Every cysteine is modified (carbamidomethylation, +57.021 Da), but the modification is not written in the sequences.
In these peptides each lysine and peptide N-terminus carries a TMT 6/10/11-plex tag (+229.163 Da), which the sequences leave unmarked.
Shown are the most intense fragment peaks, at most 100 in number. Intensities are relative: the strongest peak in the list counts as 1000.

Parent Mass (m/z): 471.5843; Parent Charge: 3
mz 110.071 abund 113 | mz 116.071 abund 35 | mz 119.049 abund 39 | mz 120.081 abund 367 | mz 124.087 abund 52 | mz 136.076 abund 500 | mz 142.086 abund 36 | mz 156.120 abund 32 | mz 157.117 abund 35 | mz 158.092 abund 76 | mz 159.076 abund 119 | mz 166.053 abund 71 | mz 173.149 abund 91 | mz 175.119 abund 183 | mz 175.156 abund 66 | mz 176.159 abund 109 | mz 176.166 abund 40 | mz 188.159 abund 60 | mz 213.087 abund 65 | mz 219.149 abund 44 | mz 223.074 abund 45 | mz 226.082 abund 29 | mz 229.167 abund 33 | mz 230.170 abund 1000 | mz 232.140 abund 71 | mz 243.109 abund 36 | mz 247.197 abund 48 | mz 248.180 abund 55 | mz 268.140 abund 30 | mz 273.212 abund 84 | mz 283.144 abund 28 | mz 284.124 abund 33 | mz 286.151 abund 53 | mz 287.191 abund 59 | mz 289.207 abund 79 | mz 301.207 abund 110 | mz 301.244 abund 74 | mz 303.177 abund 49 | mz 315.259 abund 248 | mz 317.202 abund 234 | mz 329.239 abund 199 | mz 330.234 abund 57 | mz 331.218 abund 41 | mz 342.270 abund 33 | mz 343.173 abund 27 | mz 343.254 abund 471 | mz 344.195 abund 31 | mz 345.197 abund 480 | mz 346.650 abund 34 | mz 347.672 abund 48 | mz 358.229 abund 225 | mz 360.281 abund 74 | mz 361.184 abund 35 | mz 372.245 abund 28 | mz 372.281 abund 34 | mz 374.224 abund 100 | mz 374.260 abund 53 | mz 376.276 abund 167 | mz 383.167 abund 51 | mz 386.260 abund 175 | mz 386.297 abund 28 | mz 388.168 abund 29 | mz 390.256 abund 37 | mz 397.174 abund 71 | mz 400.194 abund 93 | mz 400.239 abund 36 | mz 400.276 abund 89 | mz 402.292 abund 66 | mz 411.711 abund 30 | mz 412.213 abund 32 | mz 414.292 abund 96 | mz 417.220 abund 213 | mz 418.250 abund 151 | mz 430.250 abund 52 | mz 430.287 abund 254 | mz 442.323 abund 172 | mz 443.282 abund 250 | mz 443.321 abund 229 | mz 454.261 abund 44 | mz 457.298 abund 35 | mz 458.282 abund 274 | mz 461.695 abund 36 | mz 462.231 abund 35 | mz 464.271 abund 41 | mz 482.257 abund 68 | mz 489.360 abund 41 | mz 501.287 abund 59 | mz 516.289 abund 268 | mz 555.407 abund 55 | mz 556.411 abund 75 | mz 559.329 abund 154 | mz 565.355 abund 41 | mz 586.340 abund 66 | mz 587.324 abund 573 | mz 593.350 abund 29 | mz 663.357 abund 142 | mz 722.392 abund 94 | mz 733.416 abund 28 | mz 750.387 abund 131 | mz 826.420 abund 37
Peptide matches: {"DIEYFVNQR": "high"}
Modified residues: only the fixed ones | Formula: C61[13C]4H98N15[15N]O19 | Calculated mass: 1411.7299 Da | Precursor error: +0.8 ppm | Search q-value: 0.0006
Peak annotations:
whole tag	230.170
b(3)	587.324
imm(Y)	136.076
b(1)	345.197
imm(F)	120.081
b(2)	458.282
y(4)	516.289
a(2)	430.287
a(1)	317.202
y(3)	417.220
y(1)	175.119
a(3)	559.329
y(5)	663.357
b(4)	750.387
a(4)	722.392
y(3)-NH3	400.194
y(1)-NH3	158.092
y(2)-NH3	286.151
y(2)	303.177
y(6)	826.420

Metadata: The origin of the sample is Sus scrofa domesticus. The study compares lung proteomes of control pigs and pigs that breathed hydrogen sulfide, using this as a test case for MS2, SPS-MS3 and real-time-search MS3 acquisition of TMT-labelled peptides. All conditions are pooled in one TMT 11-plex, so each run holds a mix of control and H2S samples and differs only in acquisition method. Cleaved with trypsin. The fragmentation method was HCD, and the measurements were made on Orbitrap Fusion Lumos.